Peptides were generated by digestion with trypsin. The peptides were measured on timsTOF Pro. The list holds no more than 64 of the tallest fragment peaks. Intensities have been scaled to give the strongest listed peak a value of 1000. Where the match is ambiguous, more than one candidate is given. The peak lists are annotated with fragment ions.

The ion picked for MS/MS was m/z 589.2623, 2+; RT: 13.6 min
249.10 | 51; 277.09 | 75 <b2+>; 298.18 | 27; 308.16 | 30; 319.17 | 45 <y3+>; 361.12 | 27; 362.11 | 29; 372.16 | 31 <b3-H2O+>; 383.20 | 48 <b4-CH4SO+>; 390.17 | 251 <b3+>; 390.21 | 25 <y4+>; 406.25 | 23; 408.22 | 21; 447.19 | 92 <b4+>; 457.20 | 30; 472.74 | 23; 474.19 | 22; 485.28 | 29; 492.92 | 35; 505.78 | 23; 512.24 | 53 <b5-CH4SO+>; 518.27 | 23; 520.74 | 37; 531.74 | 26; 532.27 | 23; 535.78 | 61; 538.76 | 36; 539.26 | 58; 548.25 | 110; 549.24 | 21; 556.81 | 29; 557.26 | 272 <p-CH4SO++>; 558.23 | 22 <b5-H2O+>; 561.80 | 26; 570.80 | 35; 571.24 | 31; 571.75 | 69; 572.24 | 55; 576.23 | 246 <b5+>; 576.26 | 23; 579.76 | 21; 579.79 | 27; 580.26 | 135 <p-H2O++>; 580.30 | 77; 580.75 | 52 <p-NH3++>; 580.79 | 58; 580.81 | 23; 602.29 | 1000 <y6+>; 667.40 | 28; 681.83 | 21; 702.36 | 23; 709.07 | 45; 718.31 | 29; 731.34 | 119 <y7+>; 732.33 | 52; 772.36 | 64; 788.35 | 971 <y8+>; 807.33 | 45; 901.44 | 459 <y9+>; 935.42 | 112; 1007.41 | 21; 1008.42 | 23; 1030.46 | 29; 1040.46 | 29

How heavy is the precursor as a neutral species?
1176.510 Da, found by subtracting 1.00728 from the m/z and multiplying the difference by 2.

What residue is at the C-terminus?
Residue: arginine (R).

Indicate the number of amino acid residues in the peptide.
The peptide is 11 residues long.

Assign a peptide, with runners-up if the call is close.
M[Oxidation]ELGEPDASGR (99%)